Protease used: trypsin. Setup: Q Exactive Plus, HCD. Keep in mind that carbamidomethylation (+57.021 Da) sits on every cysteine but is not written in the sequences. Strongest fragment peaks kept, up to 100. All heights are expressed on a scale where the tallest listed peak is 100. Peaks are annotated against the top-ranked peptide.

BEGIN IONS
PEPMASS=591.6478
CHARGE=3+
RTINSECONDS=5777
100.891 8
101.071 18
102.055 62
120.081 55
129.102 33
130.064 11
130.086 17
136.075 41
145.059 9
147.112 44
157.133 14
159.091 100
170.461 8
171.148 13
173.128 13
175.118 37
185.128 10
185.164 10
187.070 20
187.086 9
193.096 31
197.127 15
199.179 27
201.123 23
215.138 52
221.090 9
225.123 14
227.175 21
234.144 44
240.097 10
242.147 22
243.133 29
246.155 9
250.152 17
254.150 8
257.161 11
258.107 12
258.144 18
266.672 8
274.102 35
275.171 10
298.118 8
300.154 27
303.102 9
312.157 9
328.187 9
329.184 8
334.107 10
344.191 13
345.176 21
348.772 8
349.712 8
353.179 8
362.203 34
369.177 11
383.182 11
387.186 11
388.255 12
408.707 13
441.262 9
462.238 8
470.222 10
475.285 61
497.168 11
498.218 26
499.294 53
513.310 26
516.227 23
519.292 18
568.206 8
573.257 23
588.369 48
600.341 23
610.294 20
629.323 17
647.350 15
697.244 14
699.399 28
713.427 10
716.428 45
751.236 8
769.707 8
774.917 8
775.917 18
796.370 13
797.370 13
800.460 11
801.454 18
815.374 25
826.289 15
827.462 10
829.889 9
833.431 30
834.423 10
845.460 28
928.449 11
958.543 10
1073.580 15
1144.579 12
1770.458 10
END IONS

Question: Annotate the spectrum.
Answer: y_1 = 147.112 | y_2 = 234.144 | y_3 = 362.203 | y_4 = 475.285 | y_5 = 588.369 | y_6 = 716.428 | y_9 = 1073.580 | b_2 = 243.133 | b_4 = 387.186 | b_5 = 516.227 | b_8 = 815.374 | y_1-H2O = 129.102 | y_1-NH3 = 130.086 | y_3-H2O = 344.191 | y_3-NH3 = 345.176 | y_6-NH3 = 699.399 | y_6-H2O^2 = 349.712 | y_7-H2O = 827.462 | b_2-H2O = 225.123 | b_3-H2O = 312.157 | b_4-H2O = 369.177 | b_5-H2O = 498.218 | b_8-H2O = 797.370 | a_1 = 102.055 | a_2 = 215.138 | int(LSG) = 258.144 | int(SGE) = 274.102 | int(GEI) = 300.154 | Imm-Q = 101.071

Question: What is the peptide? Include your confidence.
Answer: {"ELSGEIADLEQLLQSK": 0.99}
Likely also present: M(+15.99)ADYAEELWQMLQK/3 at m/z 591.27, with y_2 = 275.171 | b_3 = 334.107 | y_3 = 388.255 | b_4 = 497.168 | y_4 = 519.292 | b_5 = 568.206 | y_5 = 647.350 | b_6 = 697.244 | b_7 = 826.289 | y_6 = 833.431